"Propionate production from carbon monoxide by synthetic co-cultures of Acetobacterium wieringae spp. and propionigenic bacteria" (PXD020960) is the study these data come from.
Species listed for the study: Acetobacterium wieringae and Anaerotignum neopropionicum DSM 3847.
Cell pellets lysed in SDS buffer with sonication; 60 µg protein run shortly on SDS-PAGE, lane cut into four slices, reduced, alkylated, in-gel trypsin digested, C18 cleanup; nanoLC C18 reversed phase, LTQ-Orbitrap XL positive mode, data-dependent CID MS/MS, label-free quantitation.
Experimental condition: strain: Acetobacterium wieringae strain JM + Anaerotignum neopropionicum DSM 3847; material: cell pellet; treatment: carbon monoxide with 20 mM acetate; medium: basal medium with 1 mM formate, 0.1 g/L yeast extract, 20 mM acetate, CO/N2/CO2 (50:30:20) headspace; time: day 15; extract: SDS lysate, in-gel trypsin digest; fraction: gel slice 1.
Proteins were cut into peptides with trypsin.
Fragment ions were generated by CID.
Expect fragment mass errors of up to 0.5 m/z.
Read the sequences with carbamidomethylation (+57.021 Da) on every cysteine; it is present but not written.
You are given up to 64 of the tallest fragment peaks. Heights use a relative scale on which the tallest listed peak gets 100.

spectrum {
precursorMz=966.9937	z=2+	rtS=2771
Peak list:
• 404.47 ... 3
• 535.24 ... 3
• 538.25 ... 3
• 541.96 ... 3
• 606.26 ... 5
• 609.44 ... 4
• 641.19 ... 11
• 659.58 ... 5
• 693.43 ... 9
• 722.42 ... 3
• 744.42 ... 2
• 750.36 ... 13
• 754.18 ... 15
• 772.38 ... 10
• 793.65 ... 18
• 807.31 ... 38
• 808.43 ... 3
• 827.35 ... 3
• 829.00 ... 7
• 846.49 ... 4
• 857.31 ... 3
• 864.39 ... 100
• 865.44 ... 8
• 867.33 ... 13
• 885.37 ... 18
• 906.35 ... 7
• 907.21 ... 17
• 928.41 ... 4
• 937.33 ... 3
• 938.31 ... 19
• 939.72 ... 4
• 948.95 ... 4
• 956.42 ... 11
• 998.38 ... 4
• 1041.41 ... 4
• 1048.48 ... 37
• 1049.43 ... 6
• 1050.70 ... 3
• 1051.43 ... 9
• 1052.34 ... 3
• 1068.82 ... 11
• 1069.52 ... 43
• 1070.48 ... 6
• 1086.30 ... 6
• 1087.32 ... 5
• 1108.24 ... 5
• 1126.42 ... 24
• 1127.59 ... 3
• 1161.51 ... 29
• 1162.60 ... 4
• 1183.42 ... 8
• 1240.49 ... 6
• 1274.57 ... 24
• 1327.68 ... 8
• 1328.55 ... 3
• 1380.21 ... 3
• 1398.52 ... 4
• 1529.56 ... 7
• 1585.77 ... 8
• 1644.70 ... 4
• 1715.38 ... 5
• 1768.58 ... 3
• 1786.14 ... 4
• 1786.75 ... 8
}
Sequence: EFAPDVIIAIGGGSAMDAAK
Confidence: confident
PTMs: none | Intensity explained: 81% | Bond coverage: 15 of 19 | Taxon: Anaerotignum neopropionicum | Residues the ladder does not order: E1-F2, P4-V6
Peak labels: y5+ 535.24; y6+ 606.26; b6-H2O+ 641.19; y7+ 693.43; a7+ 744.42; y8+ 750.36; b7-H2O+ 754.18; b7+ 772.38; y17++ 793.65; y9+ 807.31; y9+ isotope 808.43; y18++ 829.00; y10+ 864.39; y10+ isotope 865.44; b8-H2O+ 867.33; b8+ 885.37; a9+ 928.41; b9-H2O+ 938.31; b9+ 956.42; y12+ 1048.48; y12+ isotope 1049.43; b10-H2O+ 1051.43; b10-H2O+ isotope 1052.34; b10+ 1069.52; b10+ isotope 1070.48; b11+ 1126.42; b11+ isotope 1127.59; y13+ 1161.51; y13+ isotope 1162.60; b13+ 1240.49; y14+ 1274.57; b14+ 1327.68; b14+ isotope 1328.55; b15+ 1398.52; b16+ 1529.56; y17+ 1585.77; b17+ 1644.70; b19+ 1786.75